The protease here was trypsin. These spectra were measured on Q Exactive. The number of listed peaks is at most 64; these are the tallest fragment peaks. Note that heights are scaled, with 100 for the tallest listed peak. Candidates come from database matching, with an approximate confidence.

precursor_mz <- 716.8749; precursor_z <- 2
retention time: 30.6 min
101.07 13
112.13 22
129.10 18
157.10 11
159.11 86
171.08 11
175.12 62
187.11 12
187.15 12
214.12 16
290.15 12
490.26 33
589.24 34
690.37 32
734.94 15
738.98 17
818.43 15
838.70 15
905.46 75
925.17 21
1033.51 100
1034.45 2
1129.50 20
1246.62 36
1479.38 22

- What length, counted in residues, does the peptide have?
  Its length is 14 residues.

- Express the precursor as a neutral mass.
  That works out to 1431.735 Da: (m/z − 1.00728) × 2.

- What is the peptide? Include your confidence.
  SVGGVQSQSITVDR (confidence 99%)

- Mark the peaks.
  y9 = 1033.51 | a2 = 159.11 | y8 = 905.46 | y1 = 175.12 | y12 = 1246.62 | y4 = 490.26 | y6 = 690.37 | internal-VG-CO = 129.10 | internal-VGG = 214.12 | y7 = 818.43 | imm(Q) = 101.07 | y2 = 290.15 | b2 = 187.11 | internal-VG = 157.10

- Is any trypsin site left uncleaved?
  Missed cleavages: none.

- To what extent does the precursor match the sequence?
  The calculated value is m/z 716.8732, and the resulting error is +2.4 ppm.